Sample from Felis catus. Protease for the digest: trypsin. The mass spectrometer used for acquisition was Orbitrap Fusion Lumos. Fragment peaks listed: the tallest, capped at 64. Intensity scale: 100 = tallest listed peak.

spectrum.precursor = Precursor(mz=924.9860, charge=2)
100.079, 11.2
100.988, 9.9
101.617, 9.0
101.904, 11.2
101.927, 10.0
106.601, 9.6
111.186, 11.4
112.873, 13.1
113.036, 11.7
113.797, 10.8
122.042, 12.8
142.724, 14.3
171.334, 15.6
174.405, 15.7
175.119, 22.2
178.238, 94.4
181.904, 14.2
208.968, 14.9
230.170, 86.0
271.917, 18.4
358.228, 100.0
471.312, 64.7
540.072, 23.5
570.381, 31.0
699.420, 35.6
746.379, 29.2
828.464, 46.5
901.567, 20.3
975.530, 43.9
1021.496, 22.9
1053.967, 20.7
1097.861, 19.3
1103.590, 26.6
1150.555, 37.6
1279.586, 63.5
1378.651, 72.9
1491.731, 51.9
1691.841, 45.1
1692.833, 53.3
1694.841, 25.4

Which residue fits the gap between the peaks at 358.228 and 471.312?
Gap 113.084: leucine or isoleucine (L/I), residue mass 113.084.

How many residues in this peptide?
15 residues.

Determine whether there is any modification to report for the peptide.
The answer is yes: a TMT 6/10/11-plex tag on the N-terminus.

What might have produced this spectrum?
(+229.16)-QLVEEFQTAGGVGER, 0.99

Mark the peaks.
175.119 -> y1+; 230.170 -> cleaved tag; 358.228 -> b1+; 471.312 -> b2+; 570.381 -> b3+; 699.420 -> b4+; 746.379 -> y8+; 828.464 -> b5+; 975.530 -> b6+; 1021.496 -> y10+; 1103.590 -> b7+; 1150.555 -> y11+; 1279.586 -> y12+; 1378.651 -> y13+; 1491.731 -> y14+

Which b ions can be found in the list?
b1, b2, b3, b4, b5, b6 and b7.

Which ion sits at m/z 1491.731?
m/z 1491.731 is labelled y14+, which refers to the last 14 residues (LVEEFQTAGGVGER), charge 1+.

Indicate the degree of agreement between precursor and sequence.
The mass error is -0.3 ppm, as the calculated m/z is 924.9863.

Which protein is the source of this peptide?
Choline/carnitine acyltransferase domain-containing protein (CRAT, A0ABI7XV32), residues 68 to 82.